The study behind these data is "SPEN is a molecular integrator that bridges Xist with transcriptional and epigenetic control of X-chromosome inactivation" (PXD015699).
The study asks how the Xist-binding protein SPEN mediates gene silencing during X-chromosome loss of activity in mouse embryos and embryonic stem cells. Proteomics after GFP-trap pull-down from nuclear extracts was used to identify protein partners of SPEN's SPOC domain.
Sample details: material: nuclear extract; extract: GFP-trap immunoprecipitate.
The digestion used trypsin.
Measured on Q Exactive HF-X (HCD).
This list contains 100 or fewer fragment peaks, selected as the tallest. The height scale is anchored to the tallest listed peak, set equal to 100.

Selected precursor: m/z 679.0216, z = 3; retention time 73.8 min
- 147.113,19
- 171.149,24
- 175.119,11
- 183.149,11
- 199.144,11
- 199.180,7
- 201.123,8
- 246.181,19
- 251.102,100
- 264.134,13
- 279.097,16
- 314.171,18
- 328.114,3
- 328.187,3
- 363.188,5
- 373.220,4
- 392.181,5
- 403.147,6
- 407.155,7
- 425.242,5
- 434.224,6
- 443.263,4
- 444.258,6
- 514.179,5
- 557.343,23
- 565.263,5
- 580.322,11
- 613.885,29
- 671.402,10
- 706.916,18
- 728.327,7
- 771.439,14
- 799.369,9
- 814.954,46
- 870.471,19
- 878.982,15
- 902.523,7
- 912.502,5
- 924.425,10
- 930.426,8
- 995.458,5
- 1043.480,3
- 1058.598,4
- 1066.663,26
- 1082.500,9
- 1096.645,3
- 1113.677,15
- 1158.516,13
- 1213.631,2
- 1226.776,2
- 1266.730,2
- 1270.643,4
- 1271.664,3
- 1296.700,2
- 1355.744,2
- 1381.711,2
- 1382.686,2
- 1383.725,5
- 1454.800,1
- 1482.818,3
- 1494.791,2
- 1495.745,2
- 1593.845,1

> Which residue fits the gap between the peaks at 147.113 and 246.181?
The observed gap, 99.068, agrees with the residue mass of valine (V), 99.068.

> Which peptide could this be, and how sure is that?
DYQSEADLPIRSPFGIVK (99%)

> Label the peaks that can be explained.
147.113: y1 | 246.181: y2 | 251.102: a2 | 279.097: b2 | 403.147: internal SEAD | 407.155: b3 | 557.343: y10²⁺ | 613.885: y11²⁺ | 671.402: y12²⁺ | 706.916: y13²⁺ | 771.439: y14²⁺ | 814.954: y15²⁺ | 870.471: y16-NH3²⁺ | 878.982: y16²⁺ | 1096.645: y10-NH3 | 1113.677: y10
Probable second peptide in the scan: VVDLMAYMASKE (2+), giving 199.144: b2 | 314.171: b3 | 363.188: y3 | 434.224: y4 | 565.263: y5 | 728.327: y6 | 799.369: y7 | 1158.516: y10